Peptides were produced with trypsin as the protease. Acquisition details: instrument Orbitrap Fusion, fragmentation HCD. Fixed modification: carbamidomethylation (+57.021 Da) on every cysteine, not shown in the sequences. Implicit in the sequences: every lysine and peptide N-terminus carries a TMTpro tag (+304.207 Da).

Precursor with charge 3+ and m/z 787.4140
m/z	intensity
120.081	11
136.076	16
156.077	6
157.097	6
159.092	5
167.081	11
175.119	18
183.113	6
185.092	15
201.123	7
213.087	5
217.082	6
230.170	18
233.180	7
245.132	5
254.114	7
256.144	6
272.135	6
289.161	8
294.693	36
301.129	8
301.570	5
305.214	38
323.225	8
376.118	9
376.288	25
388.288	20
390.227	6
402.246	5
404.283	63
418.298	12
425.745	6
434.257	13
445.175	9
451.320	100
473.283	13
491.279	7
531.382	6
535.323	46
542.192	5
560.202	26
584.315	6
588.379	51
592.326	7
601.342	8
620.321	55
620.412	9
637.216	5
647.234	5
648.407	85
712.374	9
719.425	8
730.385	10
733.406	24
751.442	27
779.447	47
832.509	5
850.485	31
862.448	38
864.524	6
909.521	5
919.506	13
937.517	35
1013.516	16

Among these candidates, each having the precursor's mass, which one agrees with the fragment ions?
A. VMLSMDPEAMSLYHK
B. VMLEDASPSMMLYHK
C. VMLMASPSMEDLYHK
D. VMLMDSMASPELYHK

Answer: C (VMLMASPSMEDLYHK).

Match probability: 0.99
Fragment assignments: y1 at 451.320, b3 at 648.407, b1 at 404.283, y7++ at 620.321, y2 at 588.379, b4 at 779.447, b2 at 535.323, tag ion at 305.214, y2++ at 294.693, b6 at 937.517, b5 at 850.485, y3 at 751.442, internal PSMED at 560.202, a1 at 376.288, Y immonium at 136.076, internal SP at 185.092, b6-H2O at 919.506, internal SP-H2O at 167.081, a3 at 620.412, internal PSME at 445.175, internal MED at 376.118, internal YH at 301.129, internal SP-CO at 157.097, y4 at 864.524, internal ML at 245.132, a6 at 909.521